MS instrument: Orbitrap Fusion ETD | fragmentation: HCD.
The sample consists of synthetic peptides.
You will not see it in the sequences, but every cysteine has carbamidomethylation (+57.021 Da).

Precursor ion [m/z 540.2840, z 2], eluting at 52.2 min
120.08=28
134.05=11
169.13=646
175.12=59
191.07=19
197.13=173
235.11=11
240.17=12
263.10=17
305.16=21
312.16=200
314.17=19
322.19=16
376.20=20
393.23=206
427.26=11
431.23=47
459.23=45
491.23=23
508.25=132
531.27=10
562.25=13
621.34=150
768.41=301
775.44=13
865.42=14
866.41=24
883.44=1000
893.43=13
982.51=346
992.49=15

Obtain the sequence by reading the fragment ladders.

Charge 2+ and m/z 540.2840 put the neutral mass of the precursor at 1078.553 Da.

y-ion series, C-terminus onward, starting at 19.018 (water plus a proton):
y1 175.12: +156.10 = R
y2 322.19: +147.07 = F
y3 393.23: +71.04 = A
y4 508.25: +115.02 = D
y5 621.34: +113.09 = L/I
y6 768.41: +147.07 = F
y7 883.44: +115.03 = D
y8 982.51: +99.07 = V
What remains between the final y ion and the whole peptide (MH+)? 97.05 = P

The b ladder begins at 1.007 (a proton) and is read from the N-terminus:
b2 197.13: +196.12 = a gap that may be P + V (this step gives no order)
b3 312.16: +115.03 = D
b4 459.23: +147.07 = F

Matched peptide: PVDFLDAFR. Calculated mass: 1078.545 Da. Note that the steps do not separate L from I.

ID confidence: 0.99
Assignments:
mz,ion
120.08,F immonium
169.13,a2
175.12,y1
197.13,b2
235.11,DF-28 internal
263.10,DF internal
305.16,y2-17
312.16,b3
322.19,y2
376.20,DFL internal
393.23,y3
431.23,a4
459.23,b4
491.23,y4-17
508.25,y4
531.27,prec-18^2+
621.34,y5
768.41,y6
865.42,y7-18
866.41,y7-17
883.44,y7
982.51,y8